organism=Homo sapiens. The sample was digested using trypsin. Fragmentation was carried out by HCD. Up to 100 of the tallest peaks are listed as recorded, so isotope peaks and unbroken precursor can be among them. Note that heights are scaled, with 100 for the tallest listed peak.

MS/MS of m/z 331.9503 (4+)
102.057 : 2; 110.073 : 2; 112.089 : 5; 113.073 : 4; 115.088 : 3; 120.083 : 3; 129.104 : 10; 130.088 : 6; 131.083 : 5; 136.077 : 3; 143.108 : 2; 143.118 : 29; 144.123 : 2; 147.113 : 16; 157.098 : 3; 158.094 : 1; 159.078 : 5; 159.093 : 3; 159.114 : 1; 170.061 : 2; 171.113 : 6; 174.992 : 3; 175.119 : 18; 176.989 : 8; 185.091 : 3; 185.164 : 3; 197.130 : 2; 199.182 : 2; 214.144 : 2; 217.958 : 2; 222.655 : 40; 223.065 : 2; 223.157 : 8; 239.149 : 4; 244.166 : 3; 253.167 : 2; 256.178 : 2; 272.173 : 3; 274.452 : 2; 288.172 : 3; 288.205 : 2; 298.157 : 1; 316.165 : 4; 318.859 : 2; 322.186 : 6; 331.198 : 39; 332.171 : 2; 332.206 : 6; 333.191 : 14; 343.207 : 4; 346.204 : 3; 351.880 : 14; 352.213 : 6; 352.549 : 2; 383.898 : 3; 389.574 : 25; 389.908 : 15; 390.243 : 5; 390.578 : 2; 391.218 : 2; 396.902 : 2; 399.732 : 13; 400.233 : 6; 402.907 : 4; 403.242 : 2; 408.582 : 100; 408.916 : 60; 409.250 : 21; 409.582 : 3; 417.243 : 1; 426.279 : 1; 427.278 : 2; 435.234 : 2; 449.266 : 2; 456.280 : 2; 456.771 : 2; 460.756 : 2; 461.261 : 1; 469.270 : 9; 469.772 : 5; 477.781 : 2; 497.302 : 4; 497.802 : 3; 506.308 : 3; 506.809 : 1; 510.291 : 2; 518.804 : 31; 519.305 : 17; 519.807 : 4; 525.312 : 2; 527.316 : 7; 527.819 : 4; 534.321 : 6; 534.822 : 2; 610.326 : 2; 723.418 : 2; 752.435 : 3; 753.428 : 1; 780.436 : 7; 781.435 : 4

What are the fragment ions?
175.119 (y1) | 222.655 (y3(2+)) | 399.732 (y6(2+)) | 477.781 (y7(2+)) | 318.859 (y7(3+)) | 527.316 (y8(2+)) | 351.880 (y8(3+)) | 389.574 (y9(3+)) | 408.582 (y10(3+)) | 159.078 (b2) | 752.435 (b7) | 158.094 (y1-NH3) | 427.278 (y3-NH3) | 214.144 (y3-NH3(2+)) | 391.218 (y6-NH3(2+)) | 469.270 (y7-NH3(2+)) | 518.804 (y8-NH3(2+)) | 131.083 (a2) | 244.166 (a3) | 143.118 (int. GL-CO) | 171.113 (int. GL) | 256.178 (int. VR) | 426.279 (int. GLVR) | 144.123 (int. GL-CO 13C) | 223.157 (y3(2+) 13C) | 352.213 (y8(3+) 13C) | 352.549 (y8(3+) 13C2) | 389.908 (y9(3+) 13C) | 390.243 (y9(3+) 13C2) | 390.578 (y9(3+) 13C3) | 400.233 (y6(2+) 13C) | 408.916 (y10(3+) 13C) | 409.250 (y10(3+) 13C2) | 409.582 (y10(3+) 13C3) | 469.772 (y7-NH3(2+) 13C) | 519.305 (y8-NH3(2+) 13C) | 519.807 (y8-NH3(2+) 13C2) | 527.819 (y8(2+) 13C)

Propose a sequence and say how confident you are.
{"TGLVRPQELRR": 0.99}